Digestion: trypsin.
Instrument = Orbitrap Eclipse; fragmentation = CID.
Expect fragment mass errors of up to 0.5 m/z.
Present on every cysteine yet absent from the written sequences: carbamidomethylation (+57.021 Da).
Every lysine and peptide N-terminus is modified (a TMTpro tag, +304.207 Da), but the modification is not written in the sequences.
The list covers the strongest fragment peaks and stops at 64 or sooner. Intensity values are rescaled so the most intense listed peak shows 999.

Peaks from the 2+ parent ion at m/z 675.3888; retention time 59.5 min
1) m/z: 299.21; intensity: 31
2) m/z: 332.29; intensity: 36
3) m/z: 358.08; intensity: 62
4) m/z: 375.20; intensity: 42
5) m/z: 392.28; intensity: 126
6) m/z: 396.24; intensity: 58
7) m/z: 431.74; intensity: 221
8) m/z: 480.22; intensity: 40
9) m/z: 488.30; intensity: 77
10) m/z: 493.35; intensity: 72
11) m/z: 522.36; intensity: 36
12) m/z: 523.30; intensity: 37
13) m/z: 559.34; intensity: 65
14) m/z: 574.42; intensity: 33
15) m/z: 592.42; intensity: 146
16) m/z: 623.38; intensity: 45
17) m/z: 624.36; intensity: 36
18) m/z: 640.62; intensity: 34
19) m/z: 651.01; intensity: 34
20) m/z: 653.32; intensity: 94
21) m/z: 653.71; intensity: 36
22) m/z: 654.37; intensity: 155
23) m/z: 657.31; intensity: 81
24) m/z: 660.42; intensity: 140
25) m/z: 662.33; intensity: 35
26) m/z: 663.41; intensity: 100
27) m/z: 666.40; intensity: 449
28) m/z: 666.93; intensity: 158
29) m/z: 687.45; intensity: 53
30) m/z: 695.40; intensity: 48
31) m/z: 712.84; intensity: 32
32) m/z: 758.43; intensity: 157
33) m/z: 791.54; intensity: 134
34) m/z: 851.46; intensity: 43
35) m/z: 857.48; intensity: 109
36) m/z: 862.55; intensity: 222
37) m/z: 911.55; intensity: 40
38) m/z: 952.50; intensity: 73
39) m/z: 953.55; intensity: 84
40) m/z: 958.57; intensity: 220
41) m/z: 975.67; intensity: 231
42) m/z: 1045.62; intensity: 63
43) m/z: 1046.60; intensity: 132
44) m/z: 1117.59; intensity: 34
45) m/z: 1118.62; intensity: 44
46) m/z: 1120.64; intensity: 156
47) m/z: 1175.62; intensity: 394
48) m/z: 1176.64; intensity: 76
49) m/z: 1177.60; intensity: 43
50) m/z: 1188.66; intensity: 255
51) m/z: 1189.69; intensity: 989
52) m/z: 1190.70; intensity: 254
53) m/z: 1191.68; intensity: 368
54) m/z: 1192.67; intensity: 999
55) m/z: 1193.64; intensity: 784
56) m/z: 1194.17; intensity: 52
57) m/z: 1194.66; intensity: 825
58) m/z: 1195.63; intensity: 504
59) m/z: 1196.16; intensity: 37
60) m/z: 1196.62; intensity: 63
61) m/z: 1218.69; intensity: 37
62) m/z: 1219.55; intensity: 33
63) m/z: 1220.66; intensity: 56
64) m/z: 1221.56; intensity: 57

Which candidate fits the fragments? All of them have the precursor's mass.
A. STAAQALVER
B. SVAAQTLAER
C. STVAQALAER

Answer: C

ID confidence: 99%
Ions assigned: y(3)+ at 375.20, b(1)+ at 392.28, y(4)+ at 488.30, b(2)+ at 493.35, y(5)+ at 559.34, b(3)-H2O+ at 574.42, b(3)+ at 592.42, b(4)+ at 663.41, precursor-H2O++ at 666.40, y(6)+ at 687.45, y(7)+ at 758.43, b(5)+ at 791.54, y(8)+ at 857.48, b(6)+ at 862.55, y(9)+ at 958.57, b(7)+ at 975.67, b(8)+ at 1046.60, b(9)+ at 1175.62, b(9)+ M+1 at 1176.64